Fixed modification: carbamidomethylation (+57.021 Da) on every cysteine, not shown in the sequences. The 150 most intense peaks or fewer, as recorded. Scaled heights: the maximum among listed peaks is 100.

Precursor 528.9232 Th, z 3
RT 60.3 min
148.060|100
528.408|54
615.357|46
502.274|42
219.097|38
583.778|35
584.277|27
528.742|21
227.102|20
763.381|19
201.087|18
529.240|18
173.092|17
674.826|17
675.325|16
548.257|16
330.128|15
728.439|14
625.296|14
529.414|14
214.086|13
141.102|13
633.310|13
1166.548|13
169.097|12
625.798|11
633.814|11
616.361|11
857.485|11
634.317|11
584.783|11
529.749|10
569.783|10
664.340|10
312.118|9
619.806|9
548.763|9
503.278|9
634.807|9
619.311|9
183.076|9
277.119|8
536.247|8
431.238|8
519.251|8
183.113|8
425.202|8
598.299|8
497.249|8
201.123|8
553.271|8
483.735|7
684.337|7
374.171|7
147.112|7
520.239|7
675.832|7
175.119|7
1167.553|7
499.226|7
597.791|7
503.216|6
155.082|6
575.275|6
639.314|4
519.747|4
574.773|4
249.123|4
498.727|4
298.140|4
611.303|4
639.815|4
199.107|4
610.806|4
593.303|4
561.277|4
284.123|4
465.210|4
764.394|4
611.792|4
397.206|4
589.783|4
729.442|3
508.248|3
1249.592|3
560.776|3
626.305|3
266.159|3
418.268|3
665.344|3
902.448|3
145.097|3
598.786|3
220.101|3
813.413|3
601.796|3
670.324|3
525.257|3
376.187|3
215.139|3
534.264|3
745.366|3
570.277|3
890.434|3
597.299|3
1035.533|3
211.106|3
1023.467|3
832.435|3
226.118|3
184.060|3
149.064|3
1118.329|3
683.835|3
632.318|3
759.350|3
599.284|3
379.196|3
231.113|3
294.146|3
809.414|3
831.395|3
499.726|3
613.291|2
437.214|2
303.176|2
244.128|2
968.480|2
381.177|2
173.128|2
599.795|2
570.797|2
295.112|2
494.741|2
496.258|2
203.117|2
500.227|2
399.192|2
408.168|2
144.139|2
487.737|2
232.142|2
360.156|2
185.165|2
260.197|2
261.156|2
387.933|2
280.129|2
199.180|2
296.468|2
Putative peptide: APETHKPEFEVTAE
Match probability: 99%
Elemental formula: C70H105N17O25
Monoisotopic mass: 1583.7468 Da
Precursor mass error: +0.6 ppm
Share of listed intensity explained: 38%
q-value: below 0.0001
Organism: Bdellovibrio bacteriovorus
Measured neutral mass: 1583.748 Da
Identified fragments:
148.060 y1
219.097 y2
548.257 y5
525.257 y9++
169.097 b2
298.140 b3
399.192 b4
536.247 b5
664.340 b6
890.434 b8
519.251 b9++
1166.548 b10
583.778 b10++
633.310 b11++
683.835 b12++
201.087 y2-H2O
280.129 b3-H2O
381.177 b4-H2O
437.214 b8-NH3++
574.773 b10-H2O++
674.826 b12-H2O++
141.102 a2
508.248 a5
374.171 internal PEF
376.187 internal FEV
465.210 internal PETH
503.216 internal PEFE
593.303 internal PETHK
149.064 y1 isotope
220.101 y2 isotope
575.275 b10-H2O++ isotope
584.277 b10++ isotope
584.783 b10++ 2nd isotope
633.814 b11++ isotope
634.317 b11++ 2nd isotope
665.344 b6 isotope
675.325 b12-H2O++ isotope
675.832 b12-H2O++ 2nd isotope
1167.553 b10 isotope
Another precursor seems to contribute: EAEIIAQAGR (2+), giving y1 175.119, y2 232.142, y3 303.176, b3 330.128, y4 431.238, y5 502.274, y6 615.357, y7 728.439, y8 857.485

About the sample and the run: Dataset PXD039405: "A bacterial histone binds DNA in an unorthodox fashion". Conditions of this sample: organism: Bdellovibrio bacteriovorus; material: cells; extract: whole cell extract; method: Q Exactive, HCD, 120 min gradient. Enzyme: trypsin. Fragmentation used: HCD.